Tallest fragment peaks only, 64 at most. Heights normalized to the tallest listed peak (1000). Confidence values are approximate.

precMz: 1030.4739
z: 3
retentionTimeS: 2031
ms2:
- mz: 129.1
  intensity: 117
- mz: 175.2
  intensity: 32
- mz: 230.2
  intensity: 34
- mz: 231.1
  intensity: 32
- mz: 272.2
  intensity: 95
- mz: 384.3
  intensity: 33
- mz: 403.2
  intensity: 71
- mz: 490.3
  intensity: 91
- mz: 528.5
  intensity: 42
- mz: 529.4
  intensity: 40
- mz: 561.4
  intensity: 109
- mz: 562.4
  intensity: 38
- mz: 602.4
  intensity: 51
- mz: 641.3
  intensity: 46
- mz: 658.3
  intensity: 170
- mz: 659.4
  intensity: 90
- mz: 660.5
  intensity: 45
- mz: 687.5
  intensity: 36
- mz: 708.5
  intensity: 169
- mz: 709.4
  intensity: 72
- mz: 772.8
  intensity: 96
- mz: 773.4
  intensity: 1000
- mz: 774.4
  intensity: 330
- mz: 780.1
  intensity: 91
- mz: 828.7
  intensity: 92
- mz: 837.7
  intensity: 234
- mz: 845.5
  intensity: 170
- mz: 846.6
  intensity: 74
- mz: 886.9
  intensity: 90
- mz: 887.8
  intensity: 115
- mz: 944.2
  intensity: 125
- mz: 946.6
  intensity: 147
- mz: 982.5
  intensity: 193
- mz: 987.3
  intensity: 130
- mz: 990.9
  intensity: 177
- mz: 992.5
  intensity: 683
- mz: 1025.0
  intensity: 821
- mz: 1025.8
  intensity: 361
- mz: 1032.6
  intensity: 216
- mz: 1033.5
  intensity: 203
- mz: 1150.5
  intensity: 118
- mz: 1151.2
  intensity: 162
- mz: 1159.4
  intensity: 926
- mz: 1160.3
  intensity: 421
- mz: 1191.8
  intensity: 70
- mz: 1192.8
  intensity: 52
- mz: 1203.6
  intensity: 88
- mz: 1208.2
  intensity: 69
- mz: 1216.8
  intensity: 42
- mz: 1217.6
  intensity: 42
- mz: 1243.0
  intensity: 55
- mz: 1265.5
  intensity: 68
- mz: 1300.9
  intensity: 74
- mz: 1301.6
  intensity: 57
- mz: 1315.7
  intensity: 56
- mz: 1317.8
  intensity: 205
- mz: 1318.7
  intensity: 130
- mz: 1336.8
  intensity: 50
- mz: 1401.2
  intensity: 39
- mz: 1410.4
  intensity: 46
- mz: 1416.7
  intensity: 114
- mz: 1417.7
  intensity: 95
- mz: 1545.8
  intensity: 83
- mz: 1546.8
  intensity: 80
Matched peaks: 175.2 y1, 272.2 y2, 403.2 y3, 490.3 y4, 561.4 y5, 708.5 y6, 845.5 y7, 946.6 y8, 1203.6 y10, 602.4 y10++, 1317.8 y11, 1545.8 y13, 1159.4 y20++, 1216.8 y21++, 992.5 y25+++, 658.3 b5, 1315.7 b11, 886.9 b15++, 944.2 b16++, 1191.8 b20++, 1300.9 b22++, 384.3 b3-NH3, 641.3 b5-NH3, 773.4 b6 or y13++, 828.7 b14-H2O++ or y14-H2O++, 837.7 y14++ or b14++, 1416.7 b12 or y12, 1025.0 prec-H2O+++, 562.4 y5 isotope, 659.4 b5 isotope, 709.4 y6 isotope, 846.6 y7 isotope, 1318.7 y11 isotope, 1546.8 y13 isotope
What it could be:
- DERQEDPYGPQTKEVNEQTHFASMPR - 99%
Modifications: none
Elemental formula: C130H197N39O47S
Matched intensity: 64%
Backbone bonds with an ion: 15 of 25
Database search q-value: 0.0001
From protein: NF-kappa-B-repressing factor (NKRF, O15226)
Precursor neutral mass: 3088.400 Da
Order not fixed by the main ion series: E2-E5, P7-Q11, T12-K13, E14-V15, E17-Q18

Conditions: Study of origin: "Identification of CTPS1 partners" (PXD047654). organism=Homo sapiens. The sample: strain: HEK293T; material: cells; extract: GFP-Trap immunoprecipitate, on-bead tryptic digest. The proteins were cleaved with trypsin. The fragmentation method was HCD, and the measurements were made on Orbitrap Fusion. Low-resolution MS/MS; allow 0.5 m/z on fragment masses.